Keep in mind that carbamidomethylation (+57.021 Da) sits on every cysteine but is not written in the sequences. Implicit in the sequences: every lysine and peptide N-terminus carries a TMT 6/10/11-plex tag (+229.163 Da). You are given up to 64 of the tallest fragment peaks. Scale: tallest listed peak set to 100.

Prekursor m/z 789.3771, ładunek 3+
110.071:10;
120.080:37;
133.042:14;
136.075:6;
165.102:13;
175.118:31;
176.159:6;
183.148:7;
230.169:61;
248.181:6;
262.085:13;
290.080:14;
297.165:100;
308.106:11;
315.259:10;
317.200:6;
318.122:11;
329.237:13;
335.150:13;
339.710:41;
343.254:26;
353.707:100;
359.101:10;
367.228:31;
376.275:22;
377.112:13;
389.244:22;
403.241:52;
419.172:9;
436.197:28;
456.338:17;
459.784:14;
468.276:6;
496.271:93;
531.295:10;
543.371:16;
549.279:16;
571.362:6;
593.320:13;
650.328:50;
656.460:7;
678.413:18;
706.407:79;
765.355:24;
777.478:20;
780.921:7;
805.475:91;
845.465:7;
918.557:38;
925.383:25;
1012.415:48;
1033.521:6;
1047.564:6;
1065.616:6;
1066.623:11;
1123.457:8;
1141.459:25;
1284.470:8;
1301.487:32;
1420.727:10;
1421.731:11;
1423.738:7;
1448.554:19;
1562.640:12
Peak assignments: 175.118 (y1); 335.150 (y2); 436.197 (y3); 549.279 (y4); 650.328 (y5); 765.355 (y6); 925.383 (y7); 1012.415 (y8); 1141.459 (y9); 1301.487 (y10); 1448.554 (y11); 367.228 (b1); 496.271 (b2); 593.320 (b3); 297.165 (b3²⁺); 706.407 (b4); 353.707 (b4²⁺); 805.475 (b5); 403.241 (b5²⁺); 918.557 (b6); 459.784 (b6²⁺); 318.122 (y2-NH3); 419.172 (y3-NH3); 1123.457 (y9-H2O); 1284.470 (y10-NH3); 468.276 (a2); 678.413 (a4); 777.478 (a5); 262.085 (int TC); 290.080 (int CE); 308.106 (int FC); 359.101 (int CES-H2O); 377.112 (int CES); 110.071 (imm(H)); 120.080 (imm(F)); 133.042 (imm(C(cam))); 230.169 (intact tag)
Possible identities:
- HEPLVLFCESCDTLTCR (firm)
Intensity explained: 79%; Observed mass: 2365.109 Da; Residues whose order the peaks leave open: none

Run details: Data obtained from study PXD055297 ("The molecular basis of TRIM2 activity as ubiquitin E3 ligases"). The study covers Homo sapiens and Mus musculus. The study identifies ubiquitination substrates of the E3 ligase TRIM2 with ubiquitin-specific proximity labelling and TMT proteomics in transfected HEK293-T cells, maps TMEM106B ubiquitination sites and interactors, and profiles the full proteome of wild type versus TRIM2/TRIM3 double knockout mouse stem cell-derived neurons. Conditions of this sample: method: TMT isobaric labelling, high pH reversed-phase fractionation, nanoLC-MS/MS DDA; fraction: fraction 11. The proteins had been digested by trypsin. Precursor fragmentation: HCD.